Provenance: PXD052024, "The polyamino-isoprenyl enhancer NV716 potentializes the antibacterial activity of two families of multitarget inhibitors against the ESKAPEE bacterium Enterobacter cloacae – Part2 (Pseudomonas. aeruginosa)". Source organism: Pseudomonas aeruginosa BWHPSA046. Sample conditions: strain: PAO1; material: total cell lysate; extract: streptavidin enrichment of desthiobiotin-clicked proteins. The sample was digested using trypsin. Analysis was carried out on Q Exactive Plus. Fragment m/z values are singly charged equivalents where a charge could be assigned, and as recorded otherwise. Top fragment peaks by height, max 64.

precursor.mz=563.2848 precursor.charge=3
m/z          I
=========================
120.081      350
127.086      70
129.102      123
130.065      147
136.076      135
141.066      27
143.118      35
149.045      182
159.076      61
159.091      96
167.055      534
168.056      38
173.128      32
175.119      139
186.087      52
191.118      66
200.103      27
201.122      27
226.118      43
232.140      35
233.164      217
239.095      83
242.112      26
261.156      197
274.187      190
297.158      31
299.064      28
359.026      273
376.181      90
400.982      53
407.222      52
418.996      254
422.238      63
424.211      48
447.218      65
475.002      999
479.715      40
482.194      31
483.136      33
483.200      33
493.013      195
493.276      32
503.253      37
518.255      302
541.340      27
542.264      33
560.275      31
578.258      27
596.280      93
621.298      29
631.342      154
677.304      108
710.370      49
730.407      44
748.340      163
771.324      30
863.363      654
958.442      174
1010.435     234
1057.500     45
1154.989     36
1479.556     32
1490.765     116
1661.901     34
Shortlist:
#1 (carb)-SSQHIYAQVIAADGGK | 0.80
Peak annotations:
261.156,y3 +GGK
376.181,y4 +D
447.218,y5 +A
518.255,y6 +A
631.342,y7 +I
730.407,y8 +V
483.200,b4
596.280,b5 +I
958.442,b8 +YAQ
479.715,b8++
1057.500,b9 +V
129.102,y1-H2O
578.258,b5-H2O
136.076,Y immonium